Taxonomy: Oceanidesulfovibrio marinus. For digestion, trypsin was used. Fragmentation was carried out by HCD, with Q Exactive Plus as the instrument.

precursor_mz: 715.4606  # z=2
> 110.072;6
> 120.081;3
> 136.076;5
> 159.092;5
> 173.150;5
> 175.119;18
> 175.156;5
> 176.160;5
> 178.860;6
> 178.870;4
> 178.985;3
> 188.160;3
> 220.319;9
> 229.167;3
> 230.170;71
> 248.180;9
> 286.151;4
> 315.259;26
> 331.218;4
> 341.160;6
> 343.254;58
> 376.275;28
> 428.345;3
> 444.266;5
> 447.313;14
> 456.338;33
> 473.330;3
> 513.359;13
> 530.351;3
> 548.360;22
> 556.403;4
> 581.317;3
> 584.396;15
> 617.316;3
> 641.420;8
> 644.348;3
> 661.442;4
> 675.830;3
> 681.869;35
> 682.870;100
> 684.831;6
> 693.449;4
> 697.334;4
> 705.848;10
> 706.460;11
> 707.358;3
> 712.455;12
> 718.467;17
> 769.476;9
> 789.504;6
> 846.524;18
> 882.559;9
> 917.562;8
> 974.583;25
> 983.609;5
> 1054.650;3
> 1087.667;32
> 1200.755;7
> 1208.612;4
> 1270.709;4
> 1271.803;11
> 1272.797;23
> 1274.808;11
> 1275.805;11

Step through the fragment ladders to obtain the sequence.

The neutral mass is 1428.907 Da for the 2+ precursor at m/z 715.4606.

y ladder (C-terminus first), start = water + proton (19.018):
y1 376.275: +357.257 = K(+229.16)
y2 447.313: +71.038 = A
y3 548.360: +101.047 = T
y4 661.442: +113.082 = L/I
y5 718.467: +57.025 = G
y6 789.504: +71.037 = A
y7 846.524: +57.020 = G
y8 917.562: +71.038 = A
y9 974.583: +57.021 = G
y10 1087.667: +113.084 = L/I
MH+ - last y ion: 342.25 = L/I with the terminal +229.16

b series read N-terminus first; origin at a proton (1.007):
b1 343.254: +342.247 = L/I with the terminal +229.16
b2 456.338: +113.084 = L/I
b3 513.359: +57.021 = G
b4 584.396: +71.037 = A
b5 641.420: +57.024 = G
b6 712.455: +71.035 = A
b7 769.476: +57.021 = G
b8 882.559: +113.083 = L/I
b9 983.609: +101.050 = T
b10 1054.650: +71.041 = A
Step from the last b ion to MH+ less water: 357.25 = K(+229.16)

The matched peptide reads (tmt)-ILGAGAGITAK(tmt) and has a calculated mass of 1428.907 Da. The mass differences alone cannot distinguish L from I.

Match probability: 99%
Peak annotations: 376.275: y1; 447.313: y2; 548.360: y3; 661.442: y4; 718.467: y5; 789.504: y6; 846.524: y7; 917.562: y8; 974.583: y9; 1087.667: y10; 343.254: b1; 456.338: b2; 513.359: b3; 584.396: b4; 641.420: b5; 712.455: b6; 769.476: b7; 882.559: b8; 983.609: b9; 1054.650: b10; 530.351: y3-H2O; 315.259: a1; 428.345: a2; 556.403: a4; 706.460: precursor-H2O^2; 230.170: intact tag